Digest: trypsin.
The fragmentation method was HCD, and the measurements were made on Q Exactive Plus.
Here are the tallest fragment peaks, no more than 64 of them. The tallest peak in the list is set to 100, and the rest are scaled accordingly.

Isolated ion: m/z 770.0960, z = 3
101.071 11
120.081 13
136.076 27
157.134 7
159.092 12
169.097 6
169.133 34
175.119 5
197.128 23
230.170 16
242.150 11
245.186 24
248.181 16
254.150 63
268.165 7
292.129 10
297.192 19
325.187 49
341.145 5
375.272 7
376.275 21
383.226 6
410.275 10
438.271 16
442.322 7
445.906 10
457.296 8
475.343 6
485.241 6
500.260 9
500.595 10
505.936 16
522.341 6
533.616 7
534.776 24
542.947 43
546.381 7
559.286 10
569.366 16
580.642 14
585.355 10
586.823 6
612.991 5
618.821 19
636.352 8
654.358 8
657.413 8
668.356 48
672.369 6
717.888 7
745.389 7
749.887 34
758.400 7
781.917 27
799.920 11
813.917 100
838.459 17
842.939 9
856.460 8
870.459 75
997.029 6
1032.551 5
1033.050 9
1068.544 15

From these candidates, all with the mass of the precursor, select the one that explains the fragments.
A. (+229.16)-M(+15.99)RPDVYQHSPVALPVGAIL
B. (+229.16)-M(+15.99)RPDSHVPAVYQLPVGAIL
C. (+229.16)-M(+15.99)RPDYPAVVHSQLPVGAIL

Option: B; peptide: (+229.16)-M(+15.99)RPDSHVPAVYQLPVGAIL.

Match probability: 99%
Interpreted peaks:
101.071 Q immonium
136.076 Y immonium
230.170 cleaved tag
242.150 internal-GAI
245.186 y2
254.150 internal-PVG
268.165 internal-VPA
325.187 internal-PVGA
438.271 internal-QLPV
485.241 b6²⁺
534.776 b7²⁺
559.286 internal-PAVYQ
569.366 y6
618.821 b9²⁺
668.356 b10²⁺
672.369 internal-PAVYQL
745.389 b4
749.887 b11²⁺
813.917 b12²⁺
870.459 b13²⁺
997.029 b16²⁺
1032.551 b17²⁺
1033.050 b17²⁺+i
1068.544 b7